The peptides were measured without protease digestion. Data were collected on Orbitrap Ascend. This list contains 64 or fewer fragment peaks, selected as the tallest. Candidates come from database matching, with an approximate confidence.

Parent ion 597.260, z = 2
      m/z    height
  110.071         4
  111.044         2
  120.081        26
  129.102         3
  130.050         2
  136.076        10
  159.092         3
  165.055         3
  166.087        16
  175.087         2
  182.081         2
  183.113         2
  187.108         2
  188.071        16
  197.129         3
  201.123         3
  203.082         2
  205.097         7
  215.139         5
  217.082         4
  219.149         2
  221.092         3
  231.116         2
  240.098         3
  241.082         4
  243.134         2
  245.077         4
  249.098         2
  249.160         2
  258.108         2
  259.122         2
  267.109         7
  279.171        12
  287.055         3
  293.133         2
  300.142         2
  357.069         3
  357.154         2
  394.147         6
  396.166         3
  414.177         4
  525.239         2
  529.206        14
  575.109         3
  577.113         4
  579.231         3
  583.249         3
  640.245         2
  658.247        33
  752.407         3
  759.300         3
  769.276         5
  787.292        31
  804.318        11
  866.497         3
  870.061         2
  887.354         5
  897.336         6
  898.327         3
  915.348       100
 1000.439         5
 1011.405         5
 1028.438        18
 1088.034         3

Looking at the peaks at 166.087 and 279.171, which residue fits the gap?
The residue matching the gap of 113.084 is leucine or isoleucine (L/I), residue mass 113.084.

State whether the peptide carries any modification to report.
No reportable modification.

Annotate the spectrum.
- 166.087: y1
- 279.171: y2
- 267.109: b2
- 414.177: b3
- 529.206: b4
- 658.247: b5
- 787.292: b6
- 394.147: b6²⁺
- 915.348: b7
- 1028.438: b8
- 249.098: b2-H2O
- 396.166: b3-H2O
- 769.276: b6-H2O
- 897.336: b7-H2O
- 898.327: b7-NH3
- 1011.405: b8-NH3
- 759.300: a6
- 887.354: a7
- 1000.439: a8
- 217.082: int(DE-CO)
- 240.098: int(EQ-H2O)
- 245.077: int(DE)
- 258.108: int(EQ)
- 110.071: imm(H)
- 120.081: imm(F)

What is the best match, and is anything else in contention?
HEFDEEQLF (firm, 99%)

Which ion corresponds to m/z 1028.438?
The identity of the m/z 1028.438 peak is b8: the first 8 residues (HEFDEEQL), charge 1+.

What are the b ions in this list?
b2, b3, b4, b5, b6, b7 and b8.